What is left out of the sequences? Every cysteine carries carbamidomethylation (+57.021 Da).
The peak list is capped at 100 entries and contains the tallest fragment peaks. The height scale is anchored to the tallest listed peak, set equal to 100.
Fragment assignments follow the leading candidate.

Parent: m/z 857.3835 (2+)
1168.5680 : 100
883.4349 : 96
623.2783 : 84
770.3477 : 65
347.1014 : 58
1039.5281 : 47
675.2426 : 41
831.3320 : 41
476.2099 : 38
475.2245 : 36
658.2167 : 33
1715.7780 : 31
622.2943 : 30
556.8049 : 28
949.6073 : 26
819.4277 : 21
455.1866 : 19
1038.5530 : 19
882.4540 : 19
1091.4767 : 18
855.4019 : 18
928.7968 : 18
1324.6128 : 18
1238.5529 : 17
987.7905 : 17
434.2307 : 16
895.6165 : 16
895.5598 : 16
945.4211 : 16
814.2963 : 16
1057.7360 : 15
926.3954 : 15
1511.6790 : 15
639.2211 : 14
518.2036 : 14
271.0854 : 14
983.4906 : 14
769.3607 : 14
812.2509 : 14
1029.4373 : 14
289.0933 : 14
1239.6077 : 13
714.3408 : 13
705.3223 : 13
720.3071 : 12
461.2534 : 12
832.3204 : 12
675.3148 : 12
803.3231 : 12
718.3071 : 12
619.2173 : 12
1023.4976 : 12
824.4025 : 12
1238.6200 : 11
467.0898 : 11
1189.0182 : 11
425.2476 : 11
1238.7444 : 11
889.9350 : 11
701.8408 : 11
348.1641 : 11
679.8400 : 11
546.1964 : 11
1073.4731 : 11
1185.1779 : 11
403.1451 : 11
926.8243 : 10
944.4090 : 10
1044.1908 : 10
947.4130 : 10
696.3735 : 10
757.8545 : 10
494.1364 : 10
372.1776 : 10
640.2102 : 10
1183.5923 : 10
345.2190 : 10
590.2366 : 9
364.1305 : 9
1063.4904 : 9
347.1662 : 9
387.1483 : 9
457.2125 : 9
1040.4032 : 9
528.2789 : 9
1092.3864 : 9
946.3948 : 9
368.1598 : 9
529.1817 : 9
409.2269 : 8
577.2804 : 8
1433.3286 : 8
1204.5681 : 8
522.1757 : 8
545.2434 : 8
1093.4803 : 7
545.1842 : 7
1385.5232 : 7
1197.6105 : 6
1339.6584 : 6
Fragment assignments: 347.1662 y3, 476.2099 y4, 623.2783 y5, 770.3477 y6, 883.4349 y7, 1039.5281 y9, 1168.5680 y10, 1239.6077 y11, 347.1014 b3, 546.1964 b5, 675.2426 b6, 831.3320 b8, 944.4090 b9, 1091.4767 b10, 1238.5529 b11, 529.1817 b5-NH3, 658.2167 b6-NH3, 814.2963 b8-NH3, 926.3954 b9-H2O, 1073.4731 b10-H2O, 518.2036 a5, 1063.4904 a10
Assignment: GECQAEGVLFFQ[+0.9840]GDR (0.95)
Modified residues: deamidation on Q12 | Precursor error: +3.5 ppm | Bonds covered: 9 of 14 | Protein match: Hemopexin (HPX, P02790) | Location: 152-166 | Precursor neutral mass: 1712.752 Da

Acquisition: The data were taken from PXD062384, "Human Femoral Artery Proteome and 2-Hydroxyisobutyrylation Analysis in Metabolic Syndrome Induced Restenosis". The sample comes from Homo sapiens. Protease used: trypsin. MS instrument: timsTOF Pro. The software merged each recognised isotope cluster into one peak at charge 1.